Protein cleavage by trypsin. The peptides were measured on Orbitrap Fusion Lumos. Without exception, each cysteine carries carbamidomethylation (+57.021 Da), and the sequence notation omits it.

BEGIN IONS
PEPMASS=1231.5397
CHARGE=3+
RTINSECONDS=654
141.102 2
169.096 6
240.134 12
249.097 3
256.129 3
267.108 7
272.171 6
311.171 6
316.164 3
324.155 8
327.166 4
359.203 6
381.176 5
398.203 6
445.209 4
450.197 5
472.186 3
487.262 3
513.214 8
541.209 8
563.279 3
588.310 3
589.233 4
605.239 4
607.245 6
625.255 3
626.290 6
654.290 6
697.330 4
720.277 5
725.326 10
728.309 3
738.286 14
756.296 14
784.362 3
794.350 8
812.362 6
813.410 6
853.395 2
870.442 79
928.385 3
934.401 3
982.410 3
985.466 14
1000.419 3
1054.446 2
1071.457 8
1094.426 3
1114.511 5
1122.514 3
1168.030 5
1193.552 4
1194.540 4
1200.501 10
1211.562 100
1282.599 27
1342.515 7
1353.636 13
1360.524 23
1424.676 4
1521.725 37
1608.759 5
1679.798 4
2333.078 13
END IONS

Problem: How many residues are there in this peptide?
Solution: It has 35 residues.

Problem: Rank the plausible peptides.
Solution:
* EHPSSSMPFAECPPEGCLASPAAAPEDGPQTQSPR [0.99]

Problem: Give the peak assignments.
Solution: 1211.562 = y11 | 870.442 = y8 | 1521.725 = y15 | 1282.599 = y12 | 1360.524 = b12 | 756.296 = b7 | 985.466 = y9 | 738.286 = b7-H2O | 1353.636 = y13 | 2333.078 = y23 | 240.134 = PAA internal | 1200.501 = b11 | 1071.457 = b10 | 541.209 = PPEGC internal | 324.155 = PPE internal | 1342.515 = b12-H2O | 267.108 = b2 | 272.171 = y2 | 359.203 = y3 | 607.245 = b6-H2O | 169.096 = PA internal | 654.290 = PPEGCL internal | 311.171 = PAAA internal | 1114.511 = y10 | 381.176 = PPEG internal | 1608.759 = y16 | 1679.798 = y17 | 445.209 = PFAE internal | 1194.540 = y11-NH3 | 1193.552 = y11-H2O | 327.166 = PQT internal | 1424.676 = y14 | 605.239 = PFAEC internal | 588.310 = y5 | 249.097 = b2-H2O | 1000.419 = b9 | 625.255 = b6 | 487.262 = y4 | 982.410 = b9-H2O | 316.164 = PFA internal | 256.129 = ASP internal | 141.102 = PA-CO internal

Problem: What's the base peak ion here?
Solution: m/z: 1211.562 | Ion: y11 | Description: the last 11 residues (PEDGPQTQSPR), charge 1+